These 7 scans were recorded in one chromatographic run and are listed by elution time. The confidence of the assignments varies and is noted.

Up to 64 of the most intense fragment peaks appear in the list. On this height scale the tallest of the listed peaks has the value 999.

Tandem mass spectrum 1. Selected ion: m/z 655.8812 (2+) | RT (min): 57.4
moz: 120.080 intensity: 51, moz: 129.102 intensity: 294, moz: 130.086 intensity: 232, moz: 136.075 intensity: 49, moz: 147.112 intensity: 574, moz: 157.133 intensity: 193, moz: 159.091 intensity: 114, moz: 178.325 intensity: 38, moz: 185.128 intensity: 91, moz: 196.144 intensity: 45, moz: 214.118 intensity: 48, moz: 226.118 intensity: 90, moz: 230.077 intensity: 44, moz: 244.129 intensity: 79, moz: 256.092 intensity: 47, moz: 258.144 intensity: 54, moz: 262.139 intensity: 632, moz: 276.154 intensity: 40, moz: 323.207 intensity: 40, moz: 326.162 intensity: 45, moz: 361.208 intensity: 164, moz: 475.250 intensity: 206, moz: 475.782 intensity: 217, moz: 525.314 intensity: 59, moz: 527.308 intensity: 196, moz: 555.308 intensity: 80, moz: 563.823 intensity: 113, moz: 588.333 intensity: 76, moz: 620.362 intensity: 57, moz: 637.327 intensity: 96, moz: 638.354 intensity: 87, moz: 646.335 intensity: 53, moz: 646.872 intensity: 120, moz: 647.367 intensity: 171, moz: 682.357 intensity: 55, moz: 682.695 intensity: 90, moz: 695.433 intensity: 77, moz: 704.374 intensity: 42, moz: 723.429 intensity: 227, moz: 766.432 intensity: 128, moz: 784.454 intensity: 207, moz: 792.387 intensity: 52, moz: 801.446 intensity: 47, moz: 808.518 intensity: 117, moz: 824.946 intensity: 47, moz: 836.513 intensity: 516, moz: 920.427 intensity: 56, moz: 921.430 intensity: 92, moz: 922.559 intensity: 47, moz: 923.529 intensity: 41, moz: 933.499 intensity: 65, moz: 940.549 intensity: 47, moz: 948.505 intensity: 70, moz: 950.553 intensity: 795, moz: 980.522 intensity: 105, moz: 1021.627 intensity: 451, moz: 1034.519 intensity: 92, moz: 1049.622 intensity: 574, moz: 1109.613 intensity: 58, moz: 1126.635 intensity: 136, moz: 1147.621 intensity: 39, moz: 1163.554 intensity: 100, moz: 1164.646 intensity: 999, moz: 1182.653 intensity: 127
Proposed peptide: ALWRPVINVDK (high)
Chemical formula: C61H99N17O15 | Precursor mass error: -2.1 ppm | Precursor neutral mass: 1309.748 Da | Cleavage: one end was not made by the enzyme
Labelled peaks: b10 at 1164.646 | b8 at 950.553 | y2 at 262.139 | y1 at 147.112 | b9 at 1049.622 | b7 at 836.513 | a9 at 1021.627 | y1-H2O at 129.102 | y1-NH3 at 130.086 | b6 at 723.429 | b8++ at 475.782 | y7 at 784.454 | y4 at 475.250 | b4 at 527.308 | a2 at 157.133 | parent-NH3++ at 647.367 | y3 at 361.208 | y9 at 1126.635 | parent-H2O++ at 646.872 | a7 at 808.518 | Imm-W at 159.091 | y9++ at 563.823 | b2 at 185.128 | internal-PVINVD at 638.354 | y9-NH3++ at 555.308 | y2-H2O at 244.129 | a6 at 695.433 | y5 at 588.333 | b9++ at 525.314 | y9-NH3 at 1109.613 | y10++ at 620.362 | internal-NV at 214.118 | y8 at 940.549 | a8 at 922.559 | y8-NH3 at 923.529 | b10-NH3 at 1147.621

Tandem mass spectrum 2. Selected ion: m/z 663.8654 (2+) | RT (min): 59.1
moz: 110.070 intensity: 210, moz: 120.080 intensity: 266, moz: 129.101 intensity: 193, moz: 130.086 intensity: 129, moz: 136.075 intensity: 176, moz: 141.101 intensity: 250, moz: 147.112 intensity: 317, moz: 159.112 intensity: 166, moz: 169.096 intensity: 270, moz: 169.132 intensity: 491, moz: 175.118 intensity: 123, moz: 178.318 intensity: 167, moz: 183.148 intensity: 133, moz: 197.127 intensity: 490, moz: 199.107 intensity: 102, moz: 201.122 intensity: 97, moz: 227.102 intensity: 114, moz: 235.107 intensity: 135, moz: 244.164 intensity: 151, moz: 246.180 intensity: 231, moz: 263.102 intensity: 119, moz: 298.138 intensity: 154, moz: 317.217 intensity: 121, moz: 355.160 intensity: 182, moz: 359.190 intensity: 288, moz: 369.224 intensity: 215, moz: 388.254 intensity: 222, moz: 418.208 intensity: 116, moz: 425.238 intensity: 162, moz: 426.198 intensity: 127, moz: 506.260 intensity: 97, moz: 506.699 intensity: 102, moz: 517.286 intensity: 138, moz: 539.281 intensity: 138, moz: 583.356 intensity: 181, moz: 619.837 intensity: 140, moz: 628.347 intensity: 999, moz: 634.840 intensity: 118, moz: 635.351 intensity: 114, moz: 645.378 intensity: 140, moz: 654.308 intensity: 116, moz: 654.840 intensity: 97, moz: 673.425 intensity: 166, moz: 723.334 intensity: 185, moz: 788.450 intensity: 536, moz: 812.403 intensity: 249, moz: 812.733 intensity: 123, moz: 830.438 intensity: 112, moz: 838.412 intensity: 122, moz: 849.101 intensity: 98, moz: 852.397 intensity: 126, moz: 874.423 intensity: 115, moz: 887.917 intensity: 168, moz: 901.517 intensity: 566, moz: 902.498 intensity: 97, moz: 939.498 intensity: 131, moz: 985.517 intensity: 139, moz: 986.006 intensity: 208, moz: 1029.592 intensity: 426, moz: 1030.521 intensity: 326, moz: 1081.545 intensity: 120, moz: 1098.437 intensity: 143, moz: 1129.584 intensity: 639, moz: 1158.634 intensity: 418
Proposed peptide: APEQLDSVVAAVK (high)
Chemical formula: C58H99N15O20 | Precursor mass error: -2.1 ppm | Precursor neutral mass: 1325.716 Da
Labelled peaks: y12++ at 628.347 | y8 at 788.450 | y10 at 1029.592 | y11 at 1158.634 | y1 at 147.112 | b2 at 169.096 | a2 at 141.101 | y2 at 246.180 | y4 at 388.254 | y1-H2O at 129.101 | b7-H2O at 723.334 | internal-PEQ at 355.160 | y7 at 673.425 | b3 at 298.138 | y12-NH3++ at 619.837 | b5 at 539.281 | y1-NH3 at 130.086 | b4 at 426.198 | y3 at 317.217 | b11 at 1081.545 | b6 at 654.308 | internal-PE at 227.102 | internal-PE-CO at 199.107

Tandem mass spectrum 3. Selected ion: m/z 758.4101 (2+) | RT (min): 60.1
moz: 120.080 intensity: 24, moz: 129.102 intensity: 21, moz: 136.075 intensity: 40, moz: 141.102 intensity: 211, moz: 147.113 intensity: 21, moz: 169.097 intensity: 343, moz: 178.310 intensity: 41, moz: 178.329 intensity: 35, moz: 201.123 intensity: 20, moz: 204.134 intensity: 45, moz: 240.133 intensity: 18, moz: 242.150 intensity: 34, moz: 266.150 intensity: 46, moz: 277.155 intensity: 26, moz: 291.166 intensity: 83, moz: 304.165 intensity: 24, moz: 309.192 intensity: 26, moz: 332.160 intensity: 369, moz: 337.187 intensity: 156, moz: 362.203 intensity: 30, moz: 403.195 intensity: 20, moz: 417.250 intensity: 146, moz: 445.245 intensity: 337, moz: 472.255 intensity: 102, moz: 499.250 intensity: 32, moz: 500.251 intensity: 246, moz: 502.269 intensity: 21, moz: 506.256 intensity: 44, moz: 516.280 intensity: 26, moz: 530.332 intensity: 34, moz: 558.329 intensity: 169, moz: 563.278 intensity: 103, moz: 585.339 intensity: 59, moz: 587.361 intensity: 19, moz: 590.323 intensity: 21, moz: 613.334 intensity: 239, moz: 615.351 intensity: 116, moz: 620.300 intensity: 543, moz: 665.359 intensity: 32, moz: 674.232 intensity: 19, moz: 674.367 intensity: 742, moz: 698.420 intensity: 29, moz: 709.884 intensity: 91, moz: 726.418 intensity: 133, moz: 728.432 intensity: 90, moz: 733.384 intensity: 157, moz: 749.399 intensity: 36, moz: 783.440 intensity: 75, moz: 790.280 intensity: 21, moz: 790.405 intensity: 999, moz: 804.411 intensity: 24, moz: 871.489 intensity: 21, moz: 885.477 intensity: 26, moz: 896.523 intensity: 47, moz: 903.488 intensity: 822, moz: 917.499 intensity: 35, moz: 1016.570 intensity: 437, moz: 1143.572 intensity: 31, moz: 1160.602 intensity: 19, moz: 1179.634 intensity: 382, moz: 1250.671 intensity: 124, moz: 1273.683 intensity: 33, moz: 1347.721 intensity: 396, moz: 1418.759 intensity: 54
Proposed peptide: PAPAYIIGIGGGSASGK (high)
Chemical formula: C68H110N18O21 | Precursor mass error: -2.4 ppm | Precursor neutral mass: 1514.806 Da
Labelled peaks: y10 at 790.405 | y11 at 903.488 | y15++ at 674.367 | y8 at 620.300 | y12 at 1016.570 | y15 at 1347.721 | y13 at 1179.634 | internal-PAY at 332.160 | b2 at 169.097 | internal-PAYI at 445.245 | b5 at 500.251 | b6 at 613.334 | a2 at 141.102 | internal-PAYII at 558.329 | y9 at 733.384 | b4 at 337.187 | b7 at 726.418 | y14 at 1250.671 | internal-PAYIIG at 615.351 | y7 at 563.278 | a5 at 472.255 | y16++ at 709.884 | y3 at 291.166 | b8 at 783.440 | a6 at 585.339 | y16 at 1418.759 | b9 at 896.523 | b3 at 266.150 | y2 at 204.134 | y6 at 506.256 | Imm-Y at 136.075 | parent-H2O++ at 749.399 | y15-H2O++ at 665.359 | y4 at 362.203 | a7 at 698.420 | y11-H2O at 885.477 | internal-YI at 277.155 | a4 at 309.192 | y13++ at 590.323 | y1-H2O at 129.102 | y1 at 147.113 | internal-APAY at 403.195 | internal-APA at 240.133

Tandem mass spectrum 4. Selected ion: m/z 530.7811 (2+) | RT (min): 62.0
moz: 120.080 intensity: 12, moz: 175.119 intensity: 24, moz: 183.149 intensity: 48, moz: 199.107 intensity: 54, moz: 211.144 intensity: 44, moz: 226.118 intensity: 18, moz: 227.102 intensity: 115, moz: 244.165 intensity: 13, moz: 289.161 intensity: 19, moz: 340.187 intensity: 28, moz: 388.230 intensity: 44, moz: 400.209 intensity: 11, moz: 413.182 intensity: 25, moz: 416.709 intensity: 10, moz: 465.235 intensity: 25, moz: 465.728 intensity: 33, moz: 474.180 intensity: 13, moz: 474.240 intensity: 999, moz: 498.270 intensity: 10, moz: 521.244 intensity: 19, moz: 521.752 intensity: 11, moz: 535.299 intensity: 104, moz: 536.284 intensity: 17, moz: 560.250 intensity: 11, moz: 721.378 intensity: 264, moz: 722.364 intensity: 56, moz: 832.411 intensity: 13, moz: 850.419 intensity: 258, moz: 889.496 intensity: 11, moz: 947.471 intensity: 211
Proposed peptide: IPQ[+0.9840]WFVNR (high)
Chemical formula: C51H73N13O12 | Precursor mass error: -2.4 ppm | Species: Rhodotorula toruloides | Precursor neutral mass: 1059.548 Da
Labelled peaks: y7++ at 474.240 | y5 at 721.378 | y6 at 850.419 | y7 at 947.471 | internal-PQ[+0.9840] at 227.102 | y4 at 535.299 | internal-PQ[+0.9840]-CO at 199.107 | a2 at 183.149 | b2 at 211.144 | y3 at 388.230 | y7-NH3++ at 465.728 | b3 at 340.187 | internal-PQ[+0.9840]W at 413.182 | y1 at 175.119 | y2 at 289.161 | Imm-F at 120.080 | internal-PQ[+0.9840]WF at 560.250

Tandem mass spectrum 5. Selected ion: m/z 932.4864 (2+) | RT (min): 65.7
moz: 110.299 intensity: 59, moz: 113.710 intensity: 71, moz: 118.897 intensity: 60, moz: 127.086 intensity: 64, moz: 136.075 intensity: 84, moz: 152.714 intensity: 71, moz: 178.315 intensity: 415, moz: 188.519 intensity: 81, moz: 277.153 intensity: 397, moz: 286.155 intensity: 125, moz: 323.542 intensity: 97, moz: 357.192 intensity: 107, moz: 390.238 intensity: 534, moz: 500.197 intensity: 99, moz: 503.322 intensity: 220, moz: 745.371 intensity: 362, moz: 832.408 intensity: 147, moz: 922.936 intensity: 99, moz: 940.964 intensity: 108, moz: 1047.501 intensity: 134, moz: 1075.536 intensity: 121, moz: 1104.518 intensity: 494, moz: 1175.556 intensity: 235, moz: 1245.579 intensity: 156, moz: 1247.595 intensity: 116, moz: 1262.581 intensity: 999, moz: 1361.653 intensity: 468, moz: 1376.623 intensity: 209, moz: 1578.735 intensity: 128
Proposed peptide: YLLLVSAGNTSPSAEDVK (high)
Chemical formula: C82H134N20O29 | Precursor mass error: -2.3 ppm | Precursor neutral mass: 1862.958 Da | Cleavage: one end was not made by the enzyme
Labelled peaks: y13 at 1262.581 | b3 at 390.238 | y11 at 1104.518 | y14 at 1361.653 | b2 at 277.153 | y7 at 745.371 | y12 at 1175.556 | b4 at 503.322 | y8 at 832.408 | y10 at 1047.501 | internal-PSAED at 500.197 | Imm-Y at 136.075

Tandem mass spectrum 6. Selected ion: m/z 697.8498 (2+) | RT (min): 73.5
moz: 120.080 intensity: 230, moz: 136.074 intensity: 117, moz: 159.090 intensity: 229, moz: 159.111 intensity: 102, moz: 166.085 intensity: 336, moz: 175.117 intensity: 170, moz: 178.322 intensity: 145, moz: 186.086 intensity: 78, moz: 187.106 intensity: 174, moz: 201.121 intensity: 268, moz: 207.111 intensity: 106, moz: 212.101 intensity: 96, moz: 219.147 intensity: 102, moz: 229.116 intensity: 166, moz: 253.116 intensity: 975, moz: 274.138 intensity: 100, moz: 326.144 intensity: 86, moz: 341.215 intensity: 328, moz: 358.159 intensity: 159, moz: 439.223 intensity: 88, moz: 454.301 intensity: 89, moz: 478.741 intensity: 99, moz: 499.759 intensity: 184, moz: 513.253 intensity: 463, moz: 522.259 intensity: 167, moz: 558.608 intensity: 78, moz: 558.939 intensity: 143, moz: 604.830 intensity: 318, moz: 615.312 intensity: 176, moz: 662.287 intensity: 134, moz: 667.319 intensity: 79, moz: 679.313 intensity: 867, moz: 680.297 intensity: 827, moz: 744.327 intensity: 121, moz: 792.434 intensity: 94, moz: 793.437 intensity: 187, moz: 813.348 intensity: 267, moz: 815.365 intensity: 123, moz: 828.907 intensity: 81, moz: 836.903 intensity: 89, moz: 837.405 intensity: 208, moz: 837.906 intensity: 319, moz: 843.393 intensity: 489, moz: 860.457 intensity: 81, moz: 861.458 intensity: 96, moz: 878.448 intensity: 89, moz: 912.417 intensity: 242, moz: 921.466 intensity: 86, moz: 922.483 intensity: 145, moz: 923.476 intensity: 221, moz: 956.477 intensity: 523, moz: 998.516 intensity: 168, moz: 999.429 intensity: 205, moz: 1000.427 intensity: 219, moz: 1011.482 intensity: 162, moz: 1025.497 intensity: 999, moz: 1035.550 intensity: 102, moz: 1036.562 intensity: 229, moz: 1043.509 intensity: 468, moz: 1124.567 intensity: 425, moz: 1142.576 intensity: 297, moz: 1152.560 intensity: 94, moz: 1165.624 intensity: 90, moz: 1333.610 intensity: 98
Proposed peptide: FVGHTSDVLSVSF (high)
Chemical formula: C64H95N15O20 | Precursor mass error: -2.0 ppm | Precursor neutral mass: 1393.685 Da | Cleavage: one end was not made by the enzyme
Labelled peaks: b10-H2O at 1025.497 | y2 at 253.116 | b9 at 956.477 | b8 at 843.393 | b10 at 1043.509 | b10-H2O++ at 513.253 | b11-H2O at 1124.567 | y1 at 166.085 | b11 at 1142.576 | internal-LS at 201.121 | Imm-F at 120.080 | b12++ at 615.312 | internal-SV at 187.106 | b10++ at 522.259 | b7 at 744.327 | internal-SV-CO at 159.111 | a2 at 219.147 | internal-SVS at 274.138 | b9++ at 478.741 | internal-HTS at 326.144

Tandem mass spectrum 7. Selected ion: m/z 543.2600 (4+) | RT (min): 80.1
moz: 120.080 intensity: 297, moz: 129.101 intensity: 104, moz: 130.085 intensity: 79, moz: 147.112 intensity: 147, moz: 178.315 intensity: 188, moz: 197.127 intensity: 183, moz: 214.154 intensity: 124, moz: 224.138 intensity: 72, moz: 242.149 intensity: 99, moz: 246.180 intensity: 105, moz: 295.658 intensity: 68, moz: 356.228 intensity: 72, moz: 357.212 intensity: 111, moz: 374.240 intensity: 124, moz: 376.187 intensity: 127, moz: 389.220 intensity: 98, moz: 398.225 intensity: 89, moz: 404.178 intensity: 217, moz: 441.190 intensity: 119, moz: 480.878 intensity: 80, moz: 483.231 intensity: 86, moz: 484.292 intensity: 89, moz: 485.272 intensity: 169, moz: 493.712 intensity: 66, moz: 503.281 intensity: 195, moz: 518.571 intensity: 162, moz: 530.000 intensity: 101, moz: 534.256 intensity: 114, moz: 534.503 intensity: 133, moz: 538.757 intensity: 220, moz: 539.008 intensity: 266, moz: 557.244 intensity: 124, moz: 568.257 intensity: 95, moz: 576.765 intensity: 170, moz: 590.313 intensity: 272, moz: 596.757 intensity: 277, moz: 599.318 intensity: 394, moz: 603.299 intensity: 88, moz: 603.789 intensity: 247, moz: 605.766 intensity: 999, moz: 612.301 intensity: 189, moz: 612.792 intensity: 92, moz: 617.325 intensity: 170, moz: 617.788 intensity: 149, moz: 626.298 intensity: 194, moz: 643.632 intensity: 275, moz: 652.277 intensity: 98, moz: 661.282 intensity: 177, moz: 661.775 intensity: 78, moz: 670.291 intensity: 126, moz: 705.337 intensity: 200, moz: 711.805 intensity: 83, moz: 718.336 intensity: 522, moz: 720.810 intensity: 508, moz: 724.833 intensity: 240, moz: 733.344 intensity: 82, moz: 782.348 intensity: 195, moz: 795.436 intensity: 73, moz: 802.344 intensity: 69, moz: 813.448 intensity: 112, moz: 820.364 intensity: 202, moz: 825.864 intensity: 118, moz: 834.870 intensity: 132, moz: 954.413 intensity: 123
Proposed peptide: none found
Precursor neutral mass: 2169.011 Da

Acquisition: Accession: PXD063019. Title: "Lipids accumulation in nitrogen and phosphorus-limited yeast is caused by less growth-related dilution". Organisms in this study: Yarrowia lipolytica and Rhodotorula toruloides. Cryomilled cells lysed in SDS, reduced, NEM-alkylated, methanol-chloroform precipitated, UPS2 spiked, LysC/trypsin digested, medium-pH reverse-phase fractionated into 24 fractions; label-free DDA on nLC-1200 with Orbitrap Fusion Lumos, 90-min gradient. The digestion used trypsin. Peptides were fragmented with HCD.